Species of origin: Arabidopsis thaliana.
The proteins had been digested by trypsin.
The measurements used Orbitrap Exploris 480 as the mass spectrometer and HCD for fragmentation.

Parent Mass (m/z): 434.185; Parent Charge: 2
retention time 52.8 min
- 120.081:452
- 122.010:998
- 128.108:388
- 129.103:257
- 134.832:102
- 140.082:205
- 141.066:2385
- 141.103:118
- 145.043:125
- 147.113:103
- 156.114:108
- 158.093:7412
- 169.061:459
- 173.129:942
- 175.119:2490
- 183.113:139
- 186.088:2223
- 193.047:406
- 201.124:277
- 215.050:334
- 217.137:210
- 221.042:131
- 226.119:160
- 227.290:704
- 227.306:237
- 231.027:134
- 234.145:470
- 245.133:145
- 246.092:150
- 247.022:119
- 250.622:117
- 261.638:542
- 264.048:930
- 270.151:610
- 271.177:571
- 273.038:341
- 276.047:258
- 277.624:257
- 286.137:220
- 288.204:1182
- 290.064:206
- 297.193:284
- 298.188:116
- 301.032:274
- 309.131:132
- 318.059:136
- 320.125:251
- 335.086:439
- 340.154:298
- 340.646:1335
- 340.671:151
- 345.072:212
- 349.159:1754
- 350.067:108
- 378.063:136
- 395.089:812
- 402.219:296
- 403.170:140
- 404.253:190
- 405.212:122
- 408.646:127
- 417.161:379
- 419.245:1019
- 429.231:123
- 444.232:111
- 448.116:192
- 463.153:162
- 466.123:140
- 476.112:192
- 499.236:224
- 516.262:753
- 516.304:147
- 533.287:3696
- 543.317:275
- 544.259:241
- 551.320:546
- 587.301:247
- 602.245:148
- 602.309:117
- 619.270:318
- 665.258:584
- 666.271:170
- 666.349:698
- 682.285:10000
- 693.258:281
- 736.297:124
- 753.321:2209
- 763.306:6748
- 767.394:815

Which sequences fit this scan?
NAC(mmts)NMIR
Confidence: confident

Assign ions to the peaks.
a2	158.093
b2-NH3	169.061
y1	175.119
b2	186.088
AC(mmts)-CO internal	193.047
MI-CO internal	217.137
AC(mmts) internal	221.042
MI internal	245.133
NM internal	246.092
C(mmts)N internal	264.048
y2-NH3	271.177
y2	288.204
b3-NH3	318.059
b3	335.086
C(mmts)NM internal	395.089
y3-NH3	402.219
y3	419.245
AC(mmts)NM internal	466.123
y4-NH3	516.262
y4	533.287
y5-NH3	665.258
y5	682.285
b6	693.258
y6-NH3	736.297
y6	753.321

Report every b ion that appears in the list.
b2, b3 and b6.

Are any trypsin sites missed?
No.

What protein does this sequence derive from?
Uncharacterized protein AT4g33940 (F17I5.130, O81762), residues 614 to 620 (other genes whose proteins hold it: 4).